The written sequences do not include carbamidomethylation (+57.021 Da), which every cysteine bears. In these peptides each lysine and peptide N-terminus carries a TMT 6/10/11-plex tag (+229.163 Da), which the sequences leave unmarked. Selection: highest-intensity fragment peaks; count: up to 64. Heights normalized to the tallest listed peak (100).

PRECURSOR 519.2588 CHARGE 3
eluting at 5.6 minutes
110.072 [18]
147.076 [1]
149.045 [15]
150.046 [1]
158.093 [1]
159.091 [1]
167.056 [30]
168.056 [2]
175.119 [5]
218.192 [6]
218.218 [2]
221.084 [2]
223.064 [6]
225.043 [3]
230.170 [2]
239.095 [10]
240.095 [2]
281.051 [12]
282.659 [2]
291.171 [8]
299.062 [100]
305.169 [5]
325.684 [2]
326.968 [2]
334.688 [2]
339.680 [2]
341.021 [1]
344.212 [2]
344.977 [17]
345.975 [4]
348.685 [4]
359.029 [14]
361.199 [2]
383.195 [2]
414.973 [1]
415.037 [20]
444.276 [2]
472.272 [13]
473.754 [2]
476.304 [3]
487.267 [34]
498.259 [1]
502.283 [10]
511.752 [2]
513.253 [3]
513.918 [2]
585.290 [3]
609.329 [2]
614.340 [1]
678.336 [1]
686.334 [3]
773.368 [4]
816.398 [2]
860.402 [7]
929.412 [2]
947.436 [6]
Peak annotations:
175.119,y1
361.199,y2
498.259,y3
585.290,y4
686.334,y5
773.368,y6
860.402,y7
947.436,y8
344.212,b1
472.272,b2
609.329,b3
305.169,b3++
348.685,b4++
158.093,y1-NH3
339.680,b4-H2O++
383.195,b5-H2O++
444.276,a2
513.253,precursor-H2O+++
110.072,immonium H
159.091,immonium W
230.170,whole tag
Call: NQHSSSTSHWR, 0.99
Modifications: only the fixed ones
Monoisotopic mass: 1554.7490 Da
Explained intensity: 21%
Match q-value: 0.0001
Taxon: Rattus norvegicus
Neutral mass: 1554.755 Da
Order not fixed by the main ion series: none

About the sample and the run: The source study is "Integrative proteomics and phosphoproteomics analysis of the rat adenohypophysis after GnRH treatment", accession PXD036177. The sample was sourced from Rattus norvegicus. Conditions of this sample: material: adenohypophysis; multiplexed conditions: negative control and GnRH (gonadorelin) treated. The digest was prepared with trypsin. Tandem mass spectra were obtained on Q Exactive HF by means of HCD fragmentation.